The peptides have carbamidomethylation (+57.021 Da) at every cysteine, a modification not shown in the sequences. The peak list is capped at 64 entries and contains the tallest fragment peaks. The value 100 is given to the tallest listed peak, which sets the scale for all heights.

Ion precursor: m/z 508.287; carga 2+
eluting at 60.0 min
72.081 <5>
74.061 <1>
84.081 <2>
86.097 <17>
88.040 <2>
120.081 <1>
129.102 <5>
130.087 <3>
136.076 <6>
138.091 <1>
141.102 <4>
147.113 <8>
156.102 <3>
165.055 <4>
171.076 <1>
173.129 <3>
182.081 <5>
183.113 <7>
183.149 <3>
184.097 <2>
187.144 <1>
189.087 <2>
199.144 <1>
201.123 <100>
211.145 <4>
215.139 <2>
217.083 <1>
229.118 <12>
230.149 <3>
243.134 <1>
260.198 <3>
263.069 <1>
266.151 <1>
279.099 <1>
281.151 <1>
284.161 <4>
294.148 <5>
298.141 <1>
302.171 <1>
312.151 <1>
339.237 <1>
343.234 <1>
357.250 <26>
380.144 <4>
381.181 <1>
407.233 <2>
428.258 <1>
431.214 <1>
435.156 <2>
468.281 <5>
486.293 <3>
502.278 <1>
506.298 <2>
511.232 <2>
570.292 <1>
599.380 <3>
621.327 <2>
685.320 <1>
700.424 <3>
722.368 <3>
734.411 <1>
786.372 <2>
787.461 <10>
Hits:
1. DLSTIEPLK (medium)
2. DISTLEPLK (very low)
Measured neutral mass: 1014.559 Da
Fragment annotation, taking the likeliest candidate: 74.061 Imm-T, 84.081 Imm-K-NH3, 86.097 Imm-L/I, 88.040 a1, 129.102 y1-H2O, 130.087 y1-NH3, 147.113 y1, 171.076 internal ST-H2O, 183.149 internal PL-CO, 187.144 internal TI-CO, 189.087 internal ST, 201.123 a2, 211.145 internal PL, 215.139 internal TI, 229.118 b2, 243.134 internal IE, 260.198 y2, 284.161 internal LST-H2O, 298.141 b3-H2O, 302.171 internal LST, 339.237 y3-H2O, 357.250 y3, 431.214 internal STIE, 468.281 y4-H2O, 486.293 y4, 599.380 y5, 700.424 y6, 787.461 y7

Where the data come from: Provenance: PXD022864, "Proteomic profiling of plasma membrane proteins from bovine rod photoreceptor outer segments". Species in the dataset: Bos taurus and Mus musculus. Sample conditions: material: retina serial section; section number: 6. The digest was prepared with trypsin. The spectra come from Q Exactive HF, and fragmentation was by HCD.